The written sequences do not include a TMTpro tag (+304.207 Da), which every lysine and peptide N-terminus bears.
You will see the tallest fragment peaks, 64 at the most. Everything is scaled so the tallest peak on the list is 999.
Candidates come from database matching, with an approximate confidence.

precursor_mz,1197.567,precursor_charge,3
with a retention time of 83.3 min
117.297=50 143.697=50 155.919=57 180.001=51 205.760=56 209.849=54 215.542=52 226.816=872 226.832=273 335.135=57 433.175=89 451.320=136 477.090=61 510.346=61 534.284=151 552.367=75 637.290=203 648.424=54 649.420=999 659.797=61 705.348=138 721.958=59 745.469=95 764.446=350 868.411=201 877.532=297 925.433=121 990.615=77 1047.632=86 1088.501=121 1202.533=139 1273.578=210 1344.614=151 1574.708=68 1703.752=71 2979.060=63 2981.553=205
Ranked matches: {"GGDGNYGYNAATEEYGNMIDM(+15.99)GILDPTK": 0.50, "GGDGNYGYNAATEEYGNM(+15.99)IDMGILDPTK": 0.45}
Fragment ions for the leading candidate: 335.14 = GNY internal, 433.18 = IDM(+15.99)G internal, 451.32 = y1, 534.28 = b3, 552.37 = y2, 649.42 = y3, 705.35 = b5, 764.45 = y4, 868.41 = b6, 877.53 = y5, 925.43 = b7, 990.62 = y6, 1047.63 = y7, 1088.50 = b8, 1202.53 = b9, 1273.58 = b10, 1344.61 = b11, 1574.71 = b13, 1703.75 = b14

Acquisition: enzyme=trypsin. Instrument | Orbitrap Fusion Lumos.